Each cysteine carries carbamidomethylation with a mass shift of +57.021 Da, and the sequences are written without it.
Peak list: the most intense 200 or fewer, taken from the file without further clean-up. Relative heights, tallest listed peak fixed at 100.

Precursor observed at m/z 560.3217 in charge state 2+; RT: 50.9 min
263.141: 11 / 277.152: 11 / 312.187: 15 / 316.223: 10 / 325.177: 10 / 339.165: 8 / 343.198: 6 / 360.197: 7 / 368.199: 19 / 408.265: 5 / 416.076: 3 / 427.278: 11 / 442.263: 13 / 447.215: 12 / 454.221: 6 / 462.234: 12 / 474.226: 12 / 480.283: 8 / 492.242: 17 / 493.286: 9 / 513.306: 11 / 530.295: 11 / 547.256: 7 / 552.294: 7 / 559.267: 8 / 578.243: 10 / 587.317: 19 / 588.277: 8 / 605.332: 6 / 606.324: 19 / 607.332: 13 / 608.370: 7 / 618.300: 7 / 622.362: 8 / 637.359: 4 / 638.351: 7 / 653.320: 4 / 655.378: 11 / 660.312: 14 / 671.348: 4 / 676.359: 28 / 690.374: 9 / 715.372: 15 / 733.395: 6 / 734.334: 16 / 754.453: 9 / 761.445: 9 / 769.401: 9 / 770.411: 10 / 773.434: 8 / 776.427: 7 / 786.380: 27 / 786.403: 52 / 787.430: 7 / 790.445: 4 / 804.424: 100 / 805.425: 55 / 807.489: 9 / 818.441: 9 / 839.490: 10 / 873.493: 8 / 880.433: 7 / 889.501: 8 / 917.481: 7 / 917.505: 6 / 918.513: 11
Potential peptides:
#1 YVQTLQALLA (very high)
PTMs: none | Mass error: -4.2 ppm | Intensity explained: 42% | Bond coverage: 6 of 9 | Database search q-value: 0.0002 | Protein match: N-formimino-L-glutamate deiminase (CCNA_01012, A0A0H3C6Y1) | Residues whose order the peaks leave open: Y1-V2, Q3-T4, L9-A10
Marked peaks:
316.223: y3
263.141: b2
492.242: b4
605.332: b5
733.395: b6
804.424: b7
917.505: b8
839.490: y8-18
474.226: b4-18
587.317: b5-18
715.372: b6-18
786.403: b7-18
776.427: a7
343.198: internal QTL
442.263: internal VQTL
805.425: b7+i

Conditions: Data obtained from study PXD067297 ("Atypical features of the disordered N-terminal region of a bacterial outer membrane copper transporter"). Sample: Caulobacter vibrioides NA1000. Conditions of this sample: strain: NA1000; medium: PYE. Cleaved with trypsin. The instrument was timsTOF Pro.